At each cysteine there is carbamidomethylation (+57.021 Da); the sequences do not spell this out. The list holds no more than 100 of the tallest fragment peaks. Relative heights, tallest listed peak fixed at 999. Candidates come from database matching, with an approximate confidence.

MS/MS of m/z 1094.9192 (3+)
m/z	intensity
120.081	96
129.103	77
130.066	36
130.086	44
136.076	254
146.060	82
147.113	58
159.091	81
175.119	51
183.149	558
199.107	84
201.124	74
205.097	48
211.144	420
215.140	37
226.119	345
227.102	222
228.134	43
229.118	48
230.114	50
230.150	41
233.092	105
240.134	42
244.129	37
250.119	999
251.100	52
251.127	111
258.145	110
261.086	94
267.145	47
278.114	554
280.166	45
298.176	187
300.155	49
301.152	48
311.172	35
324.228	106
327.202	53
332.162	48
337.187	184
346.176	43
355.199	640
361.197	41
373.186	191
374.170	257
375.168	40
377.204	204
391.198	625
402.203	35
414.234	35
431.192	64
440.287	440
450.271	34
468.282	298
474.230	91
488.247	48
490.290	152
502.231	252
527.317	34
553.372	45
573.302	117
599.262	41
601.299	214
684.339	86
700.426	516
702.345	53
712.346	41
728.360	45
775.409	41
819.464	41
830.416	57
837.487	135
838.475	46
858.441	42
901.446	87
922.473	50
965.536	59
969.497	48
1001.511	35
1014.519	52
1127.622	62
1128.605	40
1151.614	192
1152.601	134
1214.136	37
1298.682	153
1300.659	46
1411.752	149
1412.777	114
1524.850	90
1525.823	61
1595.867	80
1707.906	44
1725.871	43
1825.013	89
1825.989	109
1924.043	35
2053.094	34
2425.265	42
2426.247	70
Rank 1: NYLPISGIPEFGAVTQALLFGEQHPIITEK
Match probability: 0.99
Modified residues: none; Chemical formula: C153H236N36O44; Mass error: +0.7 ppm; Matched intensity: 70%; Cleavages seen: 17 of 29; Measured neutral mass: 3281.736 Da; Order taken from the database: N1-Y2, I5-I8, P9-A13, T15-Q16, G21-E22, P25-I26, T28-E29
What each peak is:
F immonium: 120.08
y(1)-H2O: 129.10
y(2)-NH3^2: 130.07
y(1)-NH3: 130.09
Y immonium: 136.08
y(1): 147.11
internal LP-CO: 183.15
internal PE-CO: 199.11
internal IS: 201.12
internal FG: 205.10
internal LP: 211.14
internal IT: 215.14
internal PE: 227.10
internal GAV: 228.13
internal TQ: 230.11
a(2): 250.12
y(2)-H2O: 258.15
b(2)-NH3: 261.09
b(2): 278.11
internal PIS-H2O: 280.17
internal PIS: 298.18
internal TQA: 301.15
internal LPI: 324.23
internal PISG: 355.20
b(3)-H2O: 373.19
b(3)-NH3: 374.17
y(3): 377.20
b(3): 391.20
internal TQAL: 414.23
internal PEFG: 431.19
internal PISGI: 468.28
b(4): 488.25
y(4): 490.29
internal PEFGA: 502.23
internal PEFGAV: 601.30
y(6): 700.43
b(7)-NH3: 728.36
y(7)-H2O: 819.46
y(7): 837.49
y(8): 965.54
y(10): 1151.61
y(11): 1298.68
y(12): 1411.75
y(13): 1524.85
y(14): 1595.87
y(16): 1825.01
y(17): 1924.04
y(22): 2425.27

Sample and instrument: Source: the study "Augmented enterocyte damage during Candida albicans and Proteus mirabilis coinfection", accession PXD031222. Species listed for the study: Candida albicans and Proteus mirabilis HI4320. Sample details: strain: HI4320; medium: KBM cell culture medium; treatment: none (unconditioned medium); time: 5 h. Digestion of the proteins employed trypsin. Acquired on Q Exactive HF.